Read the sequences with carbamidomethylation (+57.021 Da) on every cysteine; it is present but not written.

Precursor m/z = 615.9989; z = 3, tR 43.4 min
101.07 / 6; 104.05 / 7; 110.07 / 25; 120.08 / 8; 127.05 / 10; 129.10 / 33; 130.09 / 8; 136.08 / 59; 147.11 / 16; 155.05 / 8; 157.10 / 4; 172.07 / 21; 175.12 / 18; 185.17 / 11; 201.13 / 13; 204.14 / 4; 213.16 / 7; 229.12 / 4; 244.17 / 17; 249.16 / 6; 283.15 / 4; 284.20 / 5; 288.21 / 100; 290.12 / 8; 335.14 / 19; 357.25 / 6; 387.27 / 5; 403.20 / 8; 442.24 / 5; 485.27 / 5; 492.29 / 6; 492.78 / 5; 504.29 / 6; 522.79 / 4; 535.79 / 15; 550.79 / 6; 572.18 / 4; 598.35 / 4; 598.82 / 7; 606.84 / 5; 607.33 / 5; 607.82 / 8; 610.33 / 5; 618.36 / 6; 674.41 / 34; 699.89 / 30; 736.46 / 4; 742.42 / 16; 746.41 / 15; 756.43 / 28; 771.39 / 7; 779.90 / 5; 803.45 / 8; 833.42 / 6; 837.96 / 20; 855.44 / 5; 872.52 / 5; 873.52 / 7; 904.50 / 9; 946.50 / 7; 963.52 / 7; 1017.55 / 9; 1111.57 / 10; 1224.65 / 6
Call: GNYIYRPVHELTDIR
Confidence in the match: 99%
Mods: none
Molecular formula: C83H128N24O24
Cleavages seen: 9 of 14
Protein match: DNA topoisomerase 4 subunit A (parC, A0A1D2L5Y2)
Position in protein: 559-573
Precursor neutral mass: 1844.975 Da
Matched peaks: 175.12: y1 | 288.21: y2 | 504.29: y4 | 746.41: y6 | 442.24: y7²⁺ | 618.36: y10²⁺ | 699.89: y11²⁺ | 756.43: y12²⁺ | 837.96: y13²⁺ | 172.07: b2 | 335.14: b3 | 963.52: b8 | 550.79: b9²⁺ | 779.90: b13²⁺ | 155.05: b2-NH3 | 771.39: b13-NH3²⁺ | 201.13: internal DI-CO | 229.12: internal DI | 110.07: H immonium | 136.08: Y immonium

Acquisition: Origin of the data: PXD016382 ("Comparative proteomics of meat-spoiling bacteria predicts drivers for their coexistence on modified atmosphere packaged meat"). Cells lysed in 8 M urea by bead beating, reduced (DTT), alkylated (chloroacetamide), trypsin digested, desalted; nanoLC C18 50 min gradient on Q Exactive HF-X, DDA, HCD, positive mode, label-free quantification. Experimental condition: material: bacterial cells; medium: meat simulation medium; time: exponential growth phase. The peptides come from proteins digested with trypsin. The measurements used Q Exactive HF-X as the mass spectrometer and HCD for fragmentation.